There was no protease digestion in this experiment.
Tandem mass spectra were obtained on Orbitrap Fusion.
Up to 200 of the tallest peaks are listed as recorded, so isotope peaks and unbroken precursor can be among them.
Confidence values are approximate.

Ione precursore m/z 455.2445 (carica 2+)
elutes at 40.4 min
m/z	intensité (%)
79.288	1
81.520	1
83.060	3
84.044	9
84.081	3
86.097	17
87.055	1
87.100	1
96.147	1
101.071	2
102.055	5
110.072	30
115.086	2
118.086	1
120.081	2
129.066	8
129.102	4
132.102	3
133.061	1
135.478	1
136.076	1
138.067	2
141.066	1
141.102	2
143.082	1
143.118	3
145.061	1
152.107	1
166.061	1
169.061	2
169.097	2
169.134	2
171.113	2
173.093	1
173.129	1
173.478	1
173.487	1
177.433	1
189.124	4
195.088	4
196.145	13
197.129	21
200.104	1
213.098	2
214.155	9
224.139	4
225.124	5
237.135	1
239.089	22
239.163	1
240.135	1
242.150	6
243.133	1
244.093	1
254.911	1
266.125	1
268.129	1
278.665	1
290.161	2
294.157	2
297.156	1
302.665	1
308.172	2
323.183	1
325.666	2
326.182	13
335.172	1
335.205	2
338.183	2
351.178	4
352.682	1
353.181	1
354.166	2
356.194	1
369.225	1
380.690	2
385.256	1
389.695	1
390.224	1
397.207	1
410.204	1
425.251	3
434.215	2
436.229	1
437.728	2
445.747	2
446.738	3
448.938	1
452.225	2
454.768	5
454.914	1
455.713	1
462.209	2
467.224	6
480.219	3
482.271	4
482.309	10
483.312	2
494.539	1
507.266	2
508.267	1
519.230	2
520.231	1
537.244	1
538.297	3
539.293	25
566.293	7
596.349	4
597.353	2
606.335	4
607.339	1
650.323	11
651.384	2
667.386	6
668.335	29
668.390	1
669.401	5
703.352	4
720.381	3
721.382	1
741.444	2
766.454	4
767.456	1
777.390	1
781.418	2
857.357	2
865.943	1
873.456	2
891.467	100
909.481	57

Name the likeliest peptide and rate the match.
QIEGGVHGL
Confidence: 99%
Alternative assignments: none

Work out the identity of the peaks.
132.102  y1+
189.124  y2+
326.182  y3+
425.251  y4+
482.271  y5+
539.293  y6+
668.335  y7+
781.418  y8+
242.150  b2+
389.695  b8++
171.113  y2-H2O+
308.172  y3-H2O+
650.323  y7-H2O+
325.666  y7-H2O++
224.139  b2-H2O+
225.124  b2-NH3+
353.181  b3-H2O+
354.166  b3-NH3+
410.204  b4-H2O+
467.224  b5-H2O+
566.293  b6-H2O+
703.352  b7-H2O+
380.690  b8-H2O++
101.071  a1+
214.155  a2+
909.481  prec+
244.093  int(EGG)
294.157  int(GVH)
351.178  int(GGVH)
84.044  E-H2O immonium
86.097  L/I immonium
102.055  E immonium
110.072  H immonium
87.100  L/I immonium M+1